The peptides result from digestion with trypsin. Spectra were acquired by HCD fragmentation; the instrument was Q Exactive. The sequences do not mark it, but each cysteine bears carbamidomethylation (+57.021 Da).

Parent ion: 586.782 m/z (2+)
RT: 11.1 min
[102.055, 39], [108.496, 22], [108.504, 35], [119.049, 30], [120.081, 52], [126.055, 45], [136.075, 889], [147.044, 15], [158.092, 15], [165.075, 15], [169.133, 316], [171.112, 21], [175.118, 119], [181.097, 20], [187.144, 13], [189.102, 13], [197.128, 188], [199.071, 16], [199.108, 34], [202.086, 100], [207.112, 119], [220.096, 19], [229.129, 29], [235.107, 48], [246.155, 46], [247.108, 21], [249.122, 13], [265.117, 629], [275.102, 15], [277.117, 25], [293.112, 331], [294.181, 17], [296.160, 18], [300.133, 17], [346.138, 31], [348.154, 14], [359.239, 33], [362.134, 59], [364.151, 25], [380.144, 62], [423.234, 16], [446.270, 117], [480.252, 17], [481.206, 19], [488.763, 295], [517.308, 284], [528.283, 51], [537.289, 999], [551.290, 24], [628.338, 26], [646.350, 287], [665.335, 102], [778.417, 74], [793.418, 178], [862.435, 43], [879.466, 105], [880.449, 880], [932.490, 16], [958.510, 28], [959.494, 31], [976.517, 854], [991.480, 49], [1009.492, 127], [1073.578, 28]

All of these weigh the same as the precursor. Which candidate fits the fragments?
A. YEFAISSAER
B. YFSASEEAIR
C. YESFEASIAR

C (YESFEASIAR). Series b and y, matched ions: 4 for A, 4 for B and 11 for C.

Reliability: very high
Assignments: y1 175.118; y2 246.155; y3 359.239; y4 446.270; y5 517.308; y6 646.350; y7 793.418; y8 880.449; y9 1009.492; b2 293.112; b3 380.144; y1-NH3 158.092; y2-NH3 229.129; y6-H2O 628.338; y8-H2O 862.435; y9-H2O 991.480; b2-H2O 275.102; b3-H2O 362.134; a2 265.117; int(SF-CO) 207.112; int(SF) 235.107; int(FE-CO) 249.122; int(FE) 277.117; int(ESF-H2O) 346.138; int(FEA) 348.154; int(ESF) 364.151; Imm-E 102.055; Imm-F 120.081; Imm-Y 136.075